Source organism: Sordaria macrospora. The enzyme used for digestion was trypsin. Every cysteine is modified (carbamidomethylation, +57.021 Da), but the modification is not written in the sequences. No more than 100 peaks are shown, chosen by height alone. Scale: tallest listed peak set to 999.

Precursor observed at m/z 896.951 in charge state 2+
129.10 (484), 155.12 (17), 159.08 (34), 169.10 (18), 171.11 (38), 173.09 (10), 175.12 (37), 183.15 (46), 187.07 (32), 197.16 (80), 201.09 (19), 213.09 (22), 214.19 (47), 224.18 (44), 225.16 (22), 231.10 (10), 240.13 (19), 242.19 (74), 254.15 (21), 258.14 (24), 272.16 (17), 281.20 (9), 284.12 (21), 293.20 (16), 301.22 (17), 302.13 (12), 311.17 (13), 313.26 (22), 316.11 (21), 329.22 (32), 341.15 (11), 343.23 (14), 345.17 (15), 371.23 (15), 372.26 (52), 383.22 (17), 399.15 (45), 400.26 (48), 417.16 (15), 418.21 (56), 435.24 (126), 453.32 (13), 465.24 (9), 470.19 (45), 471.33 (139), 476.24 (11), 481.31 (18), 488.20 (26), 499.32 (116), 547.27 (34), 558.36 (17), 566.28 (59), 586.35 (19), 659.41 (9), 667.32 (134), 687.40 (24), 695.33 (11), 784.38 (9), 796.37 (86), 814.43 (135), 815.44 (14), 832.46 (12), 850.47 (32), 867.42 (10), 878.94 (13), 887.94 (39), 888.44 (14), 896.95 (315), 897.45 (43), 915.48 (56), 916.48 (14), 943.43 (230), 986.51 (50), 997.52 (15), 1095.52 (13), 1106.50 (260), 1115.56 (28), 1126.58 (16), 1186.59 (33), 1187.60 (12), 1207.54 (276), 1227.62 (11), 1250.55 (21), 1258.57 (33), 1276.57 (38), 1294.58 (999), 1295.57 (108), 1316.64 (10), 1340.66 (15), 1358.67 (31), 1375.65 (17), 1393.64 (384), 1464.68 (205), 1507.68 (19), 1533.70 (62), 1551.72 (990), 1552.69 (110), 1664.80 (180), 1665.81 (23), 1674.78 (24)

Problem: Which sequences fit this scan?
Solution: KISAVSTYFETMPYR 99%

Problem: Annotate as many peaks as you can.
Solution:
159.08: internal SA
171.11: internal AV
175.12: y1
213.09: internal ET-H2O
214.19: a2
224.18: b2-H2O
225.16: b2-NH3
231.10: internal ET
240.13: internal SAV-H2O
242.19: b2
254.15: internal ISA-H2O
258.14: internal SAV
272.16: internal ISA
301.22: a3
329.22: b3
345.17: internal SAVS
371.23: internal ISAV
372.26: a4
383.22: b4-NH3
400.26: b4
418.21: y3-NH3
435.24: y3
471.33: a5
481.31: b5-H2O
499.32: b5
558.36: a6
566.28: y4
586.35: b6
659.41: a7
667.32: y5
687.40: b7
796.37: y6
832.46: b8-H2O
850.47: b8
887.94: precursor-H2O++
888.44: precursor-H2O++ M+1
896.95: precursor++
897.45: precursor++ M+1
943.43: y7
1106.50: y8
1126.58: b10
1207.54: y9
1227.62: b11
1276.57: y10-H2O
1294.58: y10
1340.66: b12-H2O
1358.67: b12
1393.64: y11
1464.68: y12
1533.70: y13-H2O
1551.72: y13
1664.80: y14
1665.81: y14 M+1